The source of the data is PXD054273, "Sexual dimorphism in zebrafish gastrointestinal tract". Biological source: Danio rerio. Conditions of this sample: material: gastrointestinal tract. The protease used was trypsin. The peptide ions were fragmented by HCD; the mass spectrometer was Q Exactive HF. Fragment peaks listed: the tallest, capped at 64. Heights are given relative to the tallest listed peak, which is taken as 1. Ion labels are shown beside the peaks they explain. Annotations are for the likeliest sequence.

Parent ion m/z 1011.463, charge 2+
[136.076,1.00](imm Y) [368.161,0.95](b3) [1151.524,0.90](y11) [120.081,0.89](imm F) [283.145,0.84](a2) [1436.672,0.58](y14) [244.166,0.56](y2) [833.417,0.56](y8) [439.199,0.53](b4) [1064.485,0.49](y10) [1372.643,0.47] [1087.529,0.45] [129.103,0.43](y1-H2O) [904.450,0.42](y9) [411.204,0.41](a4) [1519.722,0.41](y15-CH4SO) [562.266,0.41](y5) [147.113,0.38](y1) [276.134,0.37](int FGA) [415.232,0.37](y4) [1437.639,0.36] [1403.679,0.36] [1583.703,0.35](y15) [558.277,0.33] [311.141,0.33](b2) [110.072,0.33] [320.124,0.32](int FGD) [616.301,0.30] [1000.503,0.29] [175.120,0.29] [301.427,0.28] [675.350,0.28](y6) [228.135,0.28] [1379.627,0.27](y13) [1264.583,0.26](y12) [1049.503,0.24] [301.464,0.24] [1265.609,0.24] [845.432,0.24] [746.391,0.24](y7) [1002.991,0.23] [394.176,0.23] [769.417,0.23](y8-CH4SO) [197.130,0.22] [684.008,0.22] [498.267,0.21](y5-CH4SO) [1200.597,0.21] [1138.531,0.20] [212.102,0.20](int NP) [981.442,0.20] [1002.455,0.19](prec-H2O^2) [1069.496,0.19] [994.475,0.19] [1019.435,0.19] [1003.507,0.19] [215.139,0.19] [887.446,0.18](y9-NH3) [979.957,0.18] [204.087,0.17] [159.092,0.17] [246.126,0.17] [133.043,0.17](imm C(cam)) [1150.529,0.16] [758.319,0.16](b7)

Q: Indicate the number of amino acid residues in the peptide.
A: Peptide length = 19 residues.

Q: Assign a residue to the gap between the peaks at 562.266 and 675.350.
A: That is a gap of 113.084, so it matches leucine or isoleucine (L/I) (residue mass 113.084).

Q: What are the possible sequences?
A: YFGAFGDLSC(cam)ASAIM(ox)GNPK (secure, 99%)

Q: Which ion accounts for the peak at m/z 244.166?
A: At m/z 244.166: y2, corresponding to the last 2 residues (PK), charge 1+.

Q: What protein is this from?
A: Hemoglobin, beta adult 2 (hbba2, Q6ZM12), residues 42 to 60.

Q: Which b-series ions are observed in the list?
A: b2, b3, b4 and b7.

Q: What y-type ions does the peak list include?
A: y1, y2, y4, y5, y6, y7, y8, y9, y10, y11, y12, y13, y14 and y15.